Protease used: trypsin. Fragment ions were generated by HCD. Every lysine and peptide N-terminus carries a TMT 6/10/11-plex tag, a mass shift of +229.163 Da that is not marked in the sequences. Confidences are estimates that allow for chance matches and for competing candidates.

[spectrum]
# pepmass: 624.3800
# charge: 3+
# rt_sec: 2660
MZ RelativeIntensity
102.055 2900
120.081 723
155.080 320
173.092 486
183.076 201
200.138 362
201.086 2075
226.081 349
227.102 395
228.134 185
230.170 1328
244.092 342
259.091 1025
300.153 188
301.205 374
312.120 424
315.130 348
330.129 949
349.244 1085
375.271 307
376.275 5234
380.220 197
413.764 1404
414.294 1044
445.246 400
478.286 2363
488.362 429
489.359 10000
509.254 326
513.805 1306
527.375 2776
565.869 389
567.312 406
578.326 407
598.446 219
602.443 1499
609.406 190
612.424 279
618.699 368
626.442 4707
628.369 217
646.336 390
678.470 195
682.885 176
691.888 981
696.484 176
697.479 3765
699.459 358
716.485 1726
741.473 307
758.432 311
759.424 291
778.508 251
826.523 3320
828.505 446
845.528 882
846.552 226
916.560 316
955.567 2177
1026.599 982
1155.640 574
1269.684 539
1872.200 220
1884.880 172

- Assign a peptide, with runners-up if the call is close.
  ALLVAEEAENILK
Confidence: 90%
Not ruled out: none close

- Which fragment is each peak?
  376.275 -> y1 +K; 489.359 -> y2 +L; 602.443 -> y3 +I; 716.485 -> y4 +N; 845.528 -> y5 +E; 916.560 -> y6 +A; 301.205 -> b1 +A; 414.294 -> b2 +L; 527.375 -> b3 +L; 626.442 -> b4 +V; 697.479 -> b5 +A; 826.523 -> b6 +E; 955.567 -> b7 +E; 1026.599 -> b8 +A; 1155.640 -> b9 +E; 1269.684 -> b10 +N; 699.459 -> y4-NH3; 828.505 -> y5-NH3; 598.446 -> a4; 618.699 -> prec-NH3+++; 173.092 -> int(AE-CO); 183.076 -> int(AE-H2O); 200.138 -> int(NI-CO); 201.086 -> int(AE); 226.081 -> int(EN-H2O); 228.134 -> int(NI); 244.092 -> int(EN); 259.091 -> int(EE); 300.153 -> int(VAE); 312.120 -> int(AEE-H2O); 315.130 -> int(AEN); 330.129 -> int(AEE); 102.055 -> imm E; 230.170 -> tag ion

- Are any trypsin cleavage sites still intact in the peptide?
  Count: 0.

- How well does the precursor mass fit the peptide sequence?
  The calculated m/z comes out at 624.3800, for an error of 0.0 ppm.